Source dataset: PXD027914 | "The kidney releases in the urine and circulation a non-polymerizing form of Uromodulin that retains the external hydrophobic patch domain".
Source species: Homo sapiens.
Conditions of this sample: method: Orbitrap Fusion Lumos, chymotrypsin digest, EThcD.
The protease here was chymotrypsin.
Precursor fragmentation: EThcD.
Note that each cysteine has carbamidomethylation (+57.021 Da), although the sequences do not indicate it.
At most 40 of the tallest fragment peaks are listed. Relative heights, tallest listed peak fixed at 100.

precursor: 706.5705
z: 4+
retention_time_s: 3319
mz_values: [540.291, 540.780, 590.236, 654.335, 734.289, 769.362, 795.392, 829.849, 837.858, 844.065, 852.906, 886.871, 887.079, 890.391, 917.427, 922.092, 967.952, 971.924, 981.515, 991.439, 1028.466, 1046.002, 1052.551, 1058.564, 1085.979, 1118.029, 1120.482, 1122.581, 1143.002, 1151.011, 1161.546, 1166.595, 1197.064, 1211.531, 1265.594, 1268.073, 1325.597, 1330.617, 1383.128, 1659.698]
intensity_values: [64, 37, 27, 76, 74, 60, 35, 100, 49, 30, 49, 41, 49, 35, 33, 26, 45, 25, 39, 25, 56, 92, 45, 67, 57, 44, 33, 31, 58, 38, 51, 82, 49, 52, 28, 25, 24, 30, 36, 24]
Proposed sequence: SANLHGGDLVANYPYDETRSGSAHEY, 99%
Intensity explained: 86% | Cleavages seen: 19 of 25 | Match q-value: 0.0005 | Source protein: Carboxypeptidase E (CPE, P16870) | Observed mass: 2822.253 Da | Order not shown by the fragments: S1-N3, Y13-Y15, S20-G21
What each peak is:
m/z 829.849: z14(2+)
m/z 1046.002: c19(2+)
m/z 1166.595: c12
m/z 654.335: c7
m/z 734.289: z7
m/z 540.291: c5
m/z 769.362: c8
m/z 1143.002: z21(2+)
m/z 1085.979: z19(2+)
m/z 1028.466: z18(2+)
m/z 1211.531: z22(2+)
m/z 1161.546: c22(2+)
m/z 887.079: c25(3+)
m/z 837.858: y14(2+)
m/z 1197.064: c23(2+)
m/z 852.906: c16(2+)
m/z 1052.551: c11
m/z 967.952: c18(2+)
m/z 1118.029: c21(2+)
m/z 886.871: z15(2+)
m/z 981.515: c10
m/z 1151.011: y21(2+)
m/z 795.392: c15(2+)
m/z 890.391: z8
m/z 1120.482: z10
m/z 917.427: c17(2+)
m/z 844.065: c24(3+)
m/z 1265.594: c24(2+)
m/z 590.236: z5
m/z 1268.073: z23(2+)
m/z 971.924: z17(2+)
m/z 991.439: z9
m/z 1659.698: z14+H